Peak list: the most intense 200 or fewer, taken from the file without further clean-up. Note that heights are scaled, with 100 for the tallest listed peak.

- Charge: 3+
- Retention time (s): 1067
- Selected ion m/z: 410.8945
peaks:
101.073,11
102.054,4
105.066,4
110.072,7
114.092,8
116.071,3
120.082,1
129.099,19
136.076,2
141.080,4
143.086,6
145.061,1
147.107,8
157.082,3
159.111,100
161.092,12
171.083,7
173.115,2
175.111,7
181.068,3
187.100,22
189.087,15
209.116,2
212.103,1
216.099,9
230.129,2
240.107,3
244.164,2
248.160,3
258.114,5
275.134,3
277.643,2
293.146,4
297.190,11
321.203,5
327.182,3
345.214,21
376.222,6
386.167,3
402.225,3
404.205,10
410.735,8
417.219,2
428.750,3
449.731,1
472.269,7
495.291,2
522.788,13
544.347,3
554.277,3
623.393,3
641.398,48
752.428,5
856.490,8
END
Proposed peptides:
- SVTSSQPAKPTK	0.99
Mods: none | Calculated monoisotopic mass: 1229.6616 Da | Bond coverage: 7 of 11 | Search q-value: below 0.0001 | Neutral mass: 1229.662 Da
Peaks accounted for: a2 = 159.111, y6 = 641.398, y3 = 345.214, int(TS) = 189.087, y10^2 = 522.788, int(TS-28) = 161.092, int(PAK) = 297.190, int(SQ) = 216.099, y8 = 856.490, y9^2 = 472.269, y6^2 = 321.203, y7-17 = 752.428, y2-17^2 = 116.071, y8^2 = 428.750, y2 = 248.160, y5 = 544.347, y6-18 = 623.393, int(PAKPT) = 495.291

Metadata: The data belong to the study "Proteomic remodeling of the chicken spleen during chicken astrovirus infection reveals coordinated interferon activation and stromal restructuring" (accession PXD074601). The sample comes from Gallus gallus. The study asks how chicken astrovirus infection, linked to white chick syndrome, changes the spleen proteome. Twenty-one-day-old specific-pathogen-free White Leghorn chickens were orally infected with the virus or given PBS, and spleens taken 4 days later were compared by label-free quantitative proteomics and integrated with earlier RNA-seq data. Conditions of this sample: strain: specific-pathogen-free White Leghorn; material: spleen; time: 4 days post-infection. Enzymatic digestion was performed using trypsin. The instrument used was Q Exactive.